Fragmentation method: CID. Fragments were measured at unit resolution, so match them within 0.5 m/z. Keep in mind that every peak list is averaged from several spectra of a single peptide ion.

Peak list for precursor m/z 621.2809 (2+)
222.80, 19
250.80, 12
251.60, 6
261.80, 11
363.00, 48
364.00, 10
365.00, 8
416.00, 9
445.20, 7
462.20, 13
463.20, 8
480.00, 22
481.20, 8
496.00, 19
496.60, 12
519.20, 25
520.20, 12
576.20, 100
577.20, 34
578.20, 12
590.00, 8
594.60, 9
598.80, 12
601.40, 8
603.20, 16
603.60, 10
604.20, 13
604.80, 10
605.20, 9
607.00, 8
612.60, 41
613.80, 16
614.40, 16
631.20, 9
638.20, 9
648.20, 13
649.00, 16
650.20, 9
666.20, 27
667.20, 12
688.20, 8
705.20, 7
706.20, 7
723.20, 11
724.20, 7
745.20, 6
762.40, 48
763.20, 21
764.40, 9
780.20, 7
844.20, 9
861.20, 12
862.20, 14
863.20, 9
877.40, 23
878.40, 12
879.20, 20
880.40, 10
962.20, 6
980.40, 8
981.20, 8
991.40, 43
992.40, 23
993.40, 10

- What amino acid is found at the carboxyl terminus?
  R, arginine.

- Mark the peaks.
  363.00 is y3; 462.20 is y4; 519.20 is y5; 576.20 is y6; 762.40 is y7; 877.40 is y8; 991.40 is y9; 480.00 is b4; 666.20 is b5; 723.20 is b6; 780.20 is b7; 879.20 is b8; 980.40 is b9; 445.20 is y4-NH3; 745.20 is y7-NH3; 648.20 is b5-H2O; 705.20 is b6-H2O; 861.20 is b8-H2O; 962.20 is b9-H2O; 638.20 is a5; 612.60 is p-H2O(2+); 364.00 is y3+i; 520.20 is y5+i; 577.20 is y6+i; 667.20 is b5+i; 878.40 is y8+i; 992.40 is y9+i

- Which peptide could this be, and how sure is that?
  - SYNDWGGVTSR (99%)

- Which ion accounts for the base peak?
  The ion at m/z 576.20 is y6, corresponding to the last 6 residues (GGVTSR), charge 1+.

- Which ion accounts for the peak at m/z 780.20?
  The annotation at m/z 780.20 is b7, which stands for the first 7 residues (SYNDWGG), charge 1+.